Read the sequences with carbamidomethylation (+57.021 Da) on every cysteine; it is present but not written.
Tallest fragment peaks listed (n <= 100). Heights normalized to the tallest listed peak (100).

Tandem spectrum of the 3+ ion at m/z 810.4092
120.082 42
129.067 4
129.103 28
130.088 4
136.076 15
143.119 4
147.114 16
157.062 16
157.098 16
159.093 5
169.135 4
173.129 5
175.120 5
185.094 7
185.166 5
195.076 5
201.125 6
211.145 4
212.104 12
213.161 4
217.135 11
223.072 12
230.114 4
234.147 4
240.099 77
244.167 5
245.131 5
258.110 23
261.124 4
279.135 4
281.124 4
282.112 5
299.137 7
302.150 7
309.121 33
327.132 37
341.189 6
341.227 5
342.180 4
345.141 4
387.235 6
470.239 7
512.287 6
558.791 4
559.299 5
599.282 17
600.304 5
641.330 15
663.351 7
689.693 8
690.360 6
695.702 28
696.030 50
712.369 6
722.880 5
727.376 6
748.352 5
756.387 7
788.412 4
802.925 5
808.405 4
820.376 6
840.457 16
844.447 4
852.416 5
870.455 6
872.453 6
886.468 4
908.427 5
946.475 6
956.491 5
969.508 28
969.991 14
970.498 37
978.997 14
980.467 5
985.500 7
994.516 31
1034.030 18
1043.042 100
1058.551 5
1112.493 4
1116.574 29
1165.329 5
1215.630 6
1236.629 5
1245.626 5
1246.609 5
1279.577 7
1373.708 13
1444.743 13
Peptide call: [Formyl]-QTSPPFGLEAGTVFELKEEGHK, probability 85%; else something unlisted, probability 15%
Monoisotopic mass: 2428.1911 Da
Measured neutral mass: 2428.206 Da
Fragment annotation:
147.114	y1
470.239	y4
599.282	y5
727.376	y6
840.457	y7
969.508	y8
1116.574	y9
558.791	y9^2
1215.630	y10
1373.708	y12
1444.743	y13
722.880	y13^2
872.453	y16^2
994.516	y18^2
1043.042	y19^2
695.702	y19^3
157.062	b1
258.110	b2
345.141	b3
129.103	y1-18
130.088	y1-17
985.500	y18-18^2
1034.030	y19-18^2
240.099	b2-18
327.132	b3-18
129.067	a1
230.114	a2
157.098	internal SP-28
173.129	internal TV-28
185.094	internal SP
201.125	internal TV
217.135	internal PF-28
245.131	internal PF
302.150	internal PFG
512.287	internal PPFGL
641.330	internal PPFGLE
120.082	F immonium
696.030	y19^3 M+1

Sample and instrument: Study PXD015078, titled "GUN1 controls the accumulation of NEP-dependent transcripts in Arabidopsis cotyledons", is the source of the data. Derived from Arabidopsis thaliana. Protein digestion was performed with trypsin. The mass spectrometer was Q Exactive.